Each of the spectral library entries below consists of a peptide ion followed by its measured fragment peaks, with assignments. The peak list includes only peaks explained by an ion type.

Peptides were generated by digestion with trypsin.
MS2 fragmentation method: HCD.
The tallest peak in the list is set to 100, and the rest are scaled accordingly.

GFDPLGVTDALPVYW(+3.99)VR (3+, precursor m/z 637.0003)
```text
#1 1379.721;3.8 "y12"
#2 1223.643;8.6 "y10"
#3 1122.583;1.9 "y9"
#4 1086.545;2.1 "b11"
#5 1007.571;3.6 "y8"
#6 973.460;13.4 "b10"
#7 955.444;2.3 "b10-H2O"
#8 936.525;5.7 "y7"
#9 902.424;3.8 "b9"
#10 823.446;100.0 "y6"
#11 806.418;2.0 "y6-NH3"
#12 726.392;12.0 "y5"
#13 686.348;7.6 "b7"
#14 627.325;31.8 "y4"
#15 587.281;1.7 "b6"
#16 583.308;6.4 "internal PLGVTD"
#17 550.263;1.8 "internal PVYW(+3.99)"
#18 530.265;1.4 "b5"
#19 468.278;1.5 "internal PLGVT"
#20 464.262;4.0 "y3"
#21 447.235;1.6 "y3-NH3"
#22 412.226;36.8 "y6 2+"
#23 383.191;2.0 "internal DPLG"
#24 367.234;5.4 "internal PLGV"
#25 320.123;8.5 "b3"
#26 288.117;7.1 "internal TDA"
#27 274.188;1.3 "y2"
#28 268.164;4.5 "internal PLG"
#29 217.082;4.5 "internal TD"
#30 211.144;2.2 "internal PL"
#31 205.097;11.0 "b2"
#32 197.128;9.0 "internal PV"
#33 183.149;2.2 "internal PL-CO"
#34 177.102;22.7 "a2"
#35 175.119;6.1 "y1"
#36 169.133;14.2 "internal PV-CO"
#37 120.081;10.5 "imm F"
```
Posterior probability: 0.90

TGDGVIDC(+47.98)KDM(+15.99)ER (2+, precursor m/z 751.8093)
```text
#1 1073.422;54.3 "y8"
#2 1055.409;10.1 "y8-H2O"
#3 1052.414;7.0 "b10"
#4 1009.426;16.0 "y8-CH4SO"
#5 960.339;41.7 "y7"
#6 942.328;8.7 "y7-H2O"
#7 896.334;10.4 "y7-CH4SO"
#8 845.312;43.8 "y6"
#9 781.311;9.6 "y6-CH4SO"
#10 719.808;21.4 "parent-CH4SO 2+"
#11 694.320;43.1 "y5"
#12 672.776;6.8 "y11 2+"
#13 658.301;13.1 "b7"
#14 640.294;8.2 "b7-H2O"
#15 630.318;15.8 "y5-CH4SO"
#16 615.259;18.7 "y10 2+"
#17 586.753;5.6 "y9 2+"
#18 583.262;9.1 "y10-CH4SO 2+"
#19 566.223;100.0 "y4"
#20 548.216;5.4 "y4-H2O"
#21 543.276;10.4 "b6"
#22 537.214;28.2 "y8 2+"
#23 528.209;6.9 "y8-H2O 2+"
#24 525.267;9.0 "b6-H2O"
#25 515.283;7.4 "a6"
#26 508.205;7.5 "internal IDC(+47.98)K"
#27 505.217;7.6 "y8-CH4SO 2+"
#28 502.225;33.2 "y4-CH4SO"
#29 451.196;36.8 "y3"
#30 430.193;43.9 "b5"
#31 412.182;28.3 "b5-H2O"
#32 402.198;54.1 "a5"
#33 387.198;19.1 "y3-CH4SO"
#34 331.124;32.8 "b4"
#35 329.146;7.0 "internal GDGV"
#36 313.114;10.5 "b4-H2O"
#37 304.161;64.1 "y2"
#38 274.103;17.6 "b3"
#39 272.125;9.1 "internal DGV"
#40 230.077;5.0 "internal GDG"
#41 175.119;70.1 "y1"
#42 159.076;12.5 "b2"
```
Posterior probability: 0.90